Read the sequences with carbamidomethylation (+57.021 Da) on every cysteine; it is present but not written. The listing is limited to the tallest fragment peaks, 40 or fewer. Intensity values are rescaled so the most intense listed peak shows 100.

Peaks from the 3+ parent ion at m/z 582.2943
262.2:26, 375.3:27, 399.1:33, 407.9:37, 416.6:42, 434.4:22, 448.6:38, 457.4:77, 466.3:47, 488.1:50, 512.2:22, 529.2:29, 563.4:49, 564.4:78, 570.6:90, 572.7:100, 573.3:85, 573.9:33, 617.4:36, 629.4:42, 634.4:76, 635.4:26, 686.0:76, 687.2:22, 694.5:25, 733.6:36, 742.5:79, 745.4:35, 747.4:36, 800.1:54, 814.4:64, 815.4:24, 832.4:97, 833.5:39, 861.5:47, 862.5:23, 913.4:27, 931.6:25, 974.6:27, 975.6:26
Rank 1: IRDENGEVSQELLDK (0.99)
Theoretical neutral mass: 1743.8639 Da; Intensity explained: 47%; Bonds covered: 8 of 14; Observed mass: 1743.861 Da; Order not fixed by the main ion series: I1-E7
Peak identities:
832.4 y7+
742.5 b13++
457.4 b8++
686.0 b12++
814.4 b7+
800.1 b14++
466.3 y8++
629.4 b11++
416.6 y7++
833.5 y7+ 13C
407.9 b7++
617.4 y5+
745.4 y6+
375.3 y3+
913.4 b8+
262.2 y2+
931.6 y8+
815.4 b7+ 13C

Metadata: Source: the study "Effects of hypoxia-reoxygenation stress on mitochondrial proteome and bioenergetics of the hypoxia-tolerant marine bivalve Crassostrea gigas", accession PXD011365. Source species: Magallana gigas. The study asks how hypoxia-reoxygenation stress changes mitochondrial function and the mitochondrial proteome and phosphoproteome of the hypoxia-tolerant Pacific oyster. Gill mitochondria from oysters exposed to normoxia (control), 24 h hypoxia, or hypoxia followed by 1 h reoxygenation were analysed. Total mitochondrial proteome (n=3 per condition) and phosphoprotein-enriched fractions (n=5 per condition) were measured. Recorded for this sample: material: gill mitochondria; extract: phosphoprotein-enriched mitochondrial proteins. Proteins were proteolysed with trypsin. Fragment m/z values are accurate only to about 0.5.